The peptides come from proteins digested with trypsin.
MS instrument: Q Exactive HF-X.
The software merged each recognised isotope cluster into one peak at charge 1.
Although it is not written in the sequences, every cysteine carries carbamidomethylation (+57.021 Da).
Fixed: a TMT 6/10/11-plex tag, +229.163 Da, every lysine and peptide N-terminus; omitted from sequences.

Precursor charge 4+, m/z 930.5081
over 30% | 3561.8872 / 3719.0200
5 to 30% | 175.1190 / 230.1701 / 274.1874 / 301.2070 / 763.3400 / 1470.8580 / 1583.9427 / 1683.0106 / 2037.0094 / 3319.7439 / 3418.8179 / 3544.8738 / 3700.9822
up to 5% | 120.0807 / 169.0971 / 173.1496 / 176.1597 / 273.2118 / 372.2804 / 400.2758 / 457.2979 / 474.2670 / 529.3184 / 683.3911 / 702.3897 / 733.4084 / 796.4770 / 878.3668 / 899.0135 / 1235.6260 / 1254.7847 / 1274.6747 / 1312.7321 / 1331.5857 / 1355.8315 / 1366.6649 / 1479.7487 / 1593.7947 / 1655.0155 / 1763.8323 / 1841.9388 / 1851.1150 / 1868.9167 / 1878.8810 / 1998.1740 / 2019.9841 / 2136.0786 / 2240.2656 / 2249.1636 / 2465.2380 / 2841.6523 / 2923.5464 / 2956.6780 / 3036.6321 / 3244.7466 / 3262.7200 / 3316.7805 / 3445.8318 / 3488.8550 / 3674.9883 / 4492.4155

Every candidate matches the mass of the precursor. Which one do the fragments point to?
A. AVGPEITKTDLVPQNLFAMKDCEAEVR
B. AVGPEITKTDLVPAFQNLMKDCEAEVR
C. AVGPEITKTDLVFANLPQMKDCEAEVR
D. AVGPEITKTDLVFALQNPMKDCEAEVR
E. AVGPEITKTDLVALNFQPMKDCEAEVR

Option B: AVGPEITKTDLVPAFQNLMKDCEAEVR. Ion types: b and y; matched: 31 for A, 37 for B, 31 for C, 31 for D and 31 for E.

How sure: very strong, 99%
Ion assignments: 3719.0200 precursor, 1470.8580 b10, 1683.0106 b12, 2037.0094 y15, 1583.9427 b11, 230.1701 cleaved tag, 274.1874 y2, 175.1190 y1, 301.2070 b1, 763.3400 y6, 3544.8738 b26, 3319.7439 y25, 3418.8179 y26, 2249.1636 y17, 400.2758 b2, 3445.8318 b25, 2956.6780 b21, 1655.0155 a12, 683.3911 b5, 3262.7200 y24, 474.2670 y4, 1366.6649 y9, 457.2979 b3, 1254.7847 b8, 273.2118 a1, 2465.2380 y19, 2923.5464 y21, 2136.0786 y16, 3036.6321 y22, 1235.6260 y8, 878.3668 y7, 1593.7947 y11, 796.4770 b6, 372.2804 a2, 1851.1150 b14, 1998.1740 b15, 169.0971 int PA, 2841.6523 b20, 1355.8315 b9, 2019.9841 y15-NH3, 1479.7487 y10, 1868.9167 y13, 3316.7805 b24, 2240.2656 b17, 120.0807 imm(F)